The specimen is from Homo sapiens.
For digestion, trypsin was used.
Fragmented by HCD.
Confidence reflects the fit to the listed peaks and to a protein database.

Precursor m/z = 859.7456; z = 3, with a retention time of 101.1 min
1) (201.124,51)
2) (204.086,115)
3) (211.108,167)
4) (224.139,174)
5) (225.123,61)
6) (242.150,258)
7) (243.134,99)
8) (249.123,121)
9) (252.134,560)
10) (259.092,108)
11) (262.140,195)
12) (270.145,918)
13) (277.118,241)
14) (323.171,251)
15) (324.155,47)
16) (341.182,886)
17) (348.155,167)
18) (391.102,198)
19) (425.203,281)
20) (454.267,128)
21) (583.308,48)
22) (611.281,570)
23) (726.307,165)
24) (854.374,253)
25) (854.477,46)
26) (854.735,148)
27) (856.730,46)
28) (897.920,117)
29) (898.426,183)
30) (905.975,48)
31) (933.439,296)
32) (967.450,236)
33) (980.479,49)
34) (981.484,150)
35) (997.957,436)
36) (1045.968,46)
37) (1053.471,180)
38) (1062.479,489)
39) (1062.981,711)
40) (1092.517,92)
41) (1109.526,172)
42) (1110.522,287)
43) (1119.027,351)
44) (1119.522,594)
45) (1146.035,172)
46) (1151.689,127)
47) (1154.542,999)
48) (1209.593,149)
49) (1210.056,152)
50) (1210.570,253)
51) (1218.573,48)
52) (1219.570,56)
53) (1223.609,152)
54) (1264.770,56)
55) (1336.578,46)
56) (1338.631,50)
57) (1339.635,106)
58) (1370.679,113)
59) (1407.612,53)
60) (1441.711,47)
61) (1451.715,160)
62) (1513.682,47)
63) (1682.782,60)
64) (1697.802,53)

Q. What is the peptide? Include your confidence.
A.
1) (+42.01)-VQALEEANNDLENKIQDWYDK | very high, 99%

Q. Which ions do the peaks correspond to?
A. 262.140 y2, 425.203 y3, 611.281 y4, 726.307 y5, 854.374 y6, 967.450 y7, 1209.593 y9, 1338.631 y10, 1451.715 y11, 897.920 y14++, 933.439 y15++, 997.957 y16++, 1062.479 y17++, 1119.027 y18++, 1154.542 y19++, 1218.573 y20++, 270.145 b2, 341.182 b3, 454.267 b4, 583.308 b5, 1053.471 y17-H2O++, 1146.035 y19-NH3++, 1210.056 y20-NH3++, 252.134 b2-H2O, 323.171 b3-H2O, 324.155 b3-NH3, 242.150 a2, 225.123 internal-LE-H2O, 243.134 internal-LE, 259.092 internal-EE, 898.426 y14++ M+1, 1062.981 y17++ M+1, 1119.522 y18++ M+1

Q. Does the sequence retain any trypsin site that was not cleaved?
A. 1, on the C-terminal side of K14.

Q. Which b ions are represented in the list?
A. b2, b3, b4 and b5.